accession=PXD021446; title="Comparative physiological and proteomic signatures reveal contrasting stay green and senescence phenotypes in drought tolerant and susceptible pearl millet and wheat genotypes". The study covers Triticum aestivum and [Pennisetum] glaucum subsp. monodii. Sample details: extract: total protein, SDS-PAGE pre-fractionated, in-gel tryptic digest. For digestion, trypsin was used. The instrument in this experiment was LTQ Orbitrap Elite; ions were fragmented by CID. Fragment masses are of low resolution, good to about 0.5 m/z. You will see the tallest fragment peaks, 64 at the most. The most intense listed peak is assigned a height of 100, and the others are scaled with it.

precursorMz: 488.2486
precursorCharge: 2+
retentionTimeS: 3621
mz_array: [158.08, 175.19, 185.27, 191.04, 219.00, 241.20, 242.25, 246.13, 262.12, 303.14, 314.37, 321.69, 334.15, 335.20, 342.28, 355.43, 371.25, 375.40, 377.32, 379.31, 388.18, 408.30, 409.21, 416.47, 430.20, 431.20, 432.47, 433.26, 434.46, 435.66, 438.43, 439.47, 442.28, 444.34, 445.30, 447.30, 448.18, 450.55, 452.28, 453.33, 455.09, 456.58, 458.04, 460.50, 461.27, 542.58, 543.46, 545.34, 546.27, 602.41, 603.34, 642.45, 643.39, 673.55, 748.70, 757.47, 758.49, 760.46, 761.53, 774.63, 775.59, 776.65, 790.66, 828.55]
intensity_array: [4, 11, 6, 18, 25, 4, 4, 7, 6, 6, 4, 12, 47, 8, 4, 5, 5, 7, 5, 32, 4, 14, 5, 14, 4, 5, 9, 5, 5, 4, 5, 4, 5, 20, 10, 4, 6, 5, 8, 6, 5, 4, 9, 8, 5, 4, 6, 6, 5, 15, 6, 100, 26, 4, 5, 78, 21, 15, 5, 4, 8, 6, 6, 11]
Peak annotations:
175.19  y1+ +R
303.14  y2+ +Q
416.47  y3+ +L
545.34  y4+ +E
642.45  y5+ +P
321.69  y5++
757.47  y6+ +D
379.31  y6++
828.55  y7+ +A
219.00  b2+ +FA
334.15  b3+ +D
431.20  b4+ +P
191.04  a2+
643.39  y5+ 13C
758.49  y6+ 13C
Best match: FADPELQR
Match probability: 99%
Mods: none | Chemical formula: C43H66N12O14 | Theoretical neutral mass: 974.4821 Da | Explained intensity: 57% | Bonds covered: 7 of 7 | Observed mass: 974.483 Da | Stretches of unproven order: none